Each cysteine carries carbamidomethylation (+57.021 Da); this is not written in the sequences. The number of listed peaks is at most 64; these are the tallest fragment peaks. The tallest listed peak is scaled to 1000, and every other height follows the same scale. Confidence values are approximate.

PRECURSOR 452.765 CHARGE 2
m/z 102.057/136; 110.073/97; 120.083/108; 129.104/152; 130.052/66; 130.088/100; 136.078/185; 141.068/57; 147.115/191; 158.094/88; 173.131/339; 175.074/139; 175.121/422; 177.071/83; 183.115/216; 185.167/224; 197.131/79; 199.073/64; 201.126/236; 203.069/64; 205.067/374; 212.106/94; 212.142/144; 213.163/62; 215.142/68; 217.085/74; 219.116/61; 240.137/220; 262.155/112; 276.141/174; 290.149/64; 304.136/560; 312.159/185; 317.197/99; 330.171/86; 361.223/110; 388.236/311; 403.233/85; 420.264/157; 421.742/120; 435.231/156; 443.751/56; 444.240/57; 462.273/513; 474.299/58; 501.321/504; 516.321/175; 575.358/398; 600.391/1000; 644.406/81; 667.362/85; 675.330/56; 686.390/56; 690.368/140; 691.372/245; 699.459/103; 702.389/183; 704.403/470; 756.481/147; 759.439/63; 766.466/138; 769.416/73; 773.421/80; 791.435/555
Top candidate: LSEITVSR
Assignment confidence: 99%
Modifications: none | Formula: C38H69N11O14 | Monoisotopic mass: 903.5025 Da | Explained intensity: 35% | Cleavages seen: 7 of 7 | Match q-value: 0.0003 | Observed mass: 903.515 Da
Explained peaks: E immonium at 102.057, y1-NH3 at 158.094, a2 at 173.131, y1 at 175.121, b2-H2O at 183.115, b2 at 201.126, y2 at 262.155, b3-H2O at 312.159, b3 at 330.171, y3 at 361.223, y4 at 462.273, y5 at 575.358, y6-H2O at 686.390, y6 at 704.403, y7-H2O at 773.421, y7 at 791.435

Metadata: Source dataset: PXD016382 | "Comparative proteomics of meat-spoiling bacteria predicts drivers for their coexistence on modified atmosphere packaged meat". The sample: material: bacterial cells; medium: meat simulation medium; time: exponential growth phase. Enzyme used for proteolysis: trypsin. Setup: Q Exactive HF-X, HCD.